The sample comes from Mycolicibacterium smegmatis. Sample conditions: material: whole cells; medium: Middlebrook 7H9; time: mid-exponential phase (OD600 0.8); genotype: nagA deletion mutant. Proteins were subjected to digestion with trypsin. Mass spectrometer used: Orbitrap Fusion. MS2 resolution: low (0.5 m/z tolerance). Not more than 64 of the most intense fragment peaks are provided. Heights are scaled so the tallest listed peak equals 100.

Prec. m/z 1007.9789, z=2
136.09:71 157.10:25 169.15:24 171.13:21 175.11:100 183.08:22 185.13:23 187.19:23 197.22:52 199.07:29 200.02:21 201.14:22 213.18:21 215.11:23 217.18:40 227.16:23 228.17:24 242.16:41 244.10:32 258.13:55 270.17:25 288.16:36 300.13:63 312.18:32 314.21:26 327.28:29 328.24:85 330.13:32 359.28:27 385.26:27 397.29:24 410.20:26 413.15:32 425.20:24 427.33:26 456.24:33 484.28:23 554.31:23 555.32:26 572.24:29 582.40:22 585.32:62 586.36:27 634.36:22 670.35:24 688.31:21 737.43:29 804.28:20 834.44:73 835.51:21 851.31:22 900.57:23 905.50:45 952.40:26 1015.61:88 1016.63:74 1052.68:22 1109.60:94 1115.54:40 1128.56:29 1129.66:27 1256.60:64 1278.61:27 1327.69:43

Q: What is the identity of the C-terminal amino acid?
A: It is arginine (R).

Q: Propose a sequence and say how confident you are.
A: DTLDTAAAFGFAPAGATFDR [99%]

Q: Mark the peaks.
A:
175.11  y1
1109.60  y11
834.44  y8
1256.60  y12
905.50  y9
1327.69  y13
217.18  b2
330.13  b3
312.18  b3-H2O
737.43  y7
199.07  b2-H2O
1278.61  b13
427.33  b4-H2O
555.32  y11++
157.10  y1-H2O
670.35  b7-H2O
1052.68  y10
688.31  b7
835.51  y8 13C

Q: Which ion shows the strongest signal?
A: The ion observed at m/z 175.11 is y1. It represents the last residue (R), charge 1+.

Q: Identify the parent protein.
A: Zinc-ribbon domain-containing protein (MSMEI_2944, I7FL11), residues 263 to 282.